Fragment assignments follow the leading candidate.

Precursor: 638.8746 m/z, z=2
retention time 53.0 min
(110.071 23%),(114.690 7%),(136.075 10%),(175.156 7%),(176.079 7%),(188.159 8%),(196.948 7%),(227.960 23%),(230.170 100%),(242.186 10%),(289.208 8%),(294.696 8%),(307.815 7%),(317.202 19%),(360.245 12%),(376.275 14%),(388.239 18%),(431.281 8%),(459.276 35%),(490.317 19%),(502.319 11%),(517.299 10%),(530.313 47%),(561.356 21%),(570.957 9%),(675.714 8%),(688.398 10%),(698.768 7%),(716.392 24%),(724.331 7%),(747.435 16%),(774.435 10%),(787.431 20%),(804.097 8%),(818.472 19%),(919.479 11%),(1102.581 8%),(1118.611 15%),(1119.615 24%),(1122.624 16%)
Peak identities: y(1) +K[TMT6plex] at 376.275, y(2) +N at 490.317, y(3) +A at 561.356, y(4) +W at 747.435, y(5) +A at 818.472, b(1) +[TMT6plex]-S at 317.202, b(2) +A at 388.239, b(3) +A at 459.276, b(4) +A at 530.313, b(5) +W at 716.392, b(6) +A at 787.431, a(1) at 289.208, a(2) at 360.245, a(3) at 431.281, a(4) at 502.319, a(5) at 688.398, whole tag at 230.170
Sequences that fit: {"[TMT6plex]-SAAAWANK[TMT6plex]": 0.99}
Modifications: a TMT 6/10/11-plex tag on the N-terminus and a TMT 6/10/11-plex tag on K8
Calculated monoisotopic mass: 1275.7341 Da
Precursor error: +0.4 ppm
Share of listed intensity explained: 62%
Backbone bonds with an ion: 7 of 7
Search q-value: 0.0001
Protein: Acetyl-CoA acetyltransferase 1, isoform A (Acat1, Q9W3N9)
Organism: Drosophila melanogaster

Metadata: The biological material was derived from Drosophila melanogaster. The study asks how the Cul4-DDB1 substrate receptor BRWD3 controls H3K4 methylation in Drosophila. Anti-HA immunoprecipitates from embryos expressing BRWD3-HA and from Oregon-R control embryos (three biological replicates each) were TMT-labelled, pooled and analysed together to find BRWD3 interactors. Sample details: material: embryos; time: 18-24 h after egg laying; extract: anti-HA immunoprecipitation; mixed conditions: BRWD3-HA IP and Oregon-R control IP, 3 replicates each. Digestion protease: trypsin. Mass spectrometer Orbitrap Fusion, fragmentation HCD.